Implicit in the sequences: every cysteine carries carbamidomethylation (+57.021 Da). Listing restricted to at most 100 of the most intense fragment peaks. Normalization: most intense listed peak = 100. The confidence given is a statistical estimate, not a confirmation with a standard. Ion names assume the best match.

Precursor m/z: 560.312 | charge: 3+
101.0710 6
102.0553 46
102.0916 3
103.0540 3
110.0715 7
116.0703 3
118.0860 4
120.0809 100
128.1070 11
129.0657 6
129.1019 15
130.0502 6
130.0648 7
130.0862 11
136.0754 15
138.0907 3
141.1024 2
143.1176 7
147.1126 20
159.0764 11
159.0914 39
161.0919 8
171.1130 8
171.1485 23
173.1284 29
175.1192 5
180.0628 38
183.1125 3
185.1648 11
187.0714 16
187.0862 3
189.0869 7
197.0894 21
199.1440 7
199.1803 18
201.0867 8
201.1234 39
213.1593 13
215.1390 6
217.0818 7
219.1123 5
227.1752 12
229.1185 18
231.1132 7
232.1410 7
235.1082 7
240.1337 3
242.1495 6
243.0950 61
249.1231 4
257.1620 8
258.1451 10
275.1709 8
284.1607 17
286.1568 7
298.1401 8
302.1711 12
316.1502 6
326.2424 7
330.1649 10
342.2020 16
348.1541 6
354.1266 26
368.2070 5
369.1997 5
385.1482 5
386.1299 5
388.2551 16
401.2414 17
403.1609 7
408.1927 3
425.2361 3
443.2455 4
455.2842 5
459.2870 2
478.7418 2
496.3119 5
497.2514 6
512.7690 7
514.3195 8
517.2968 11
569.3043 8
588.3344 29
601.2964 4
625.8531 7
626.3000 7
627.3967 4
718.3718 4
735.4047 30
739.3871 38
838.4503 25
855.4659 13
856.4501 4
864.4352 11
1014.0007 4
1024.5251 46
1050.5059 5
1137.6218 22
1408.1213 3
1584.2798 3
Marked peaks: y1 175.1192, y2 232.1410, y3 369.1997, y4 497.2514, y5 626.3000, y6 739.3871, y7 838.4503, y8 1024.5251, y8^2 512.7690, y9 1137.6218, y9^2 569.3043, y10^2 625.8531, b2 201.1234, b3 316.1502, b2-18 183.1125, b3-18 298.1401, a2 173.1284, internal-TDI 330.1649, internal-DIL 342.2020, internal-DILL 455.2842, imm(Q) 101.0710, imm(E) 102.0553, imm(H) 110.0715, imm(W) 159.0914
Call: VTDILLWVLEQHGR (confidence 0.99)
Molecular formula: C77H123N21O21 | Calculated mass: 1677.9202 Da | Matched intensity: 32% | Cleavages seen: 12 of 13 | From protein: ADP-dependent glucokinase isoform X1 (adpgk, A0AC58IVE4) | Taxon: Danio rerio | Observed mass: 1677.914 Da | Stretches of unproven order: V1-T2

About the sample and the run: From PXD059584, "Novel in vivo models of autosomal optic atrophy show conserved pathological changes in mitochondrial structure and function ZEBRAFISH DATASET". Taxon: Danio rerio. Sample details: material: larval heads. Digest: trypsin. Acquisition instrument: Q Exactive. Where isotope peaks gave a fragment's charge, it was converted to its singly charged m/z.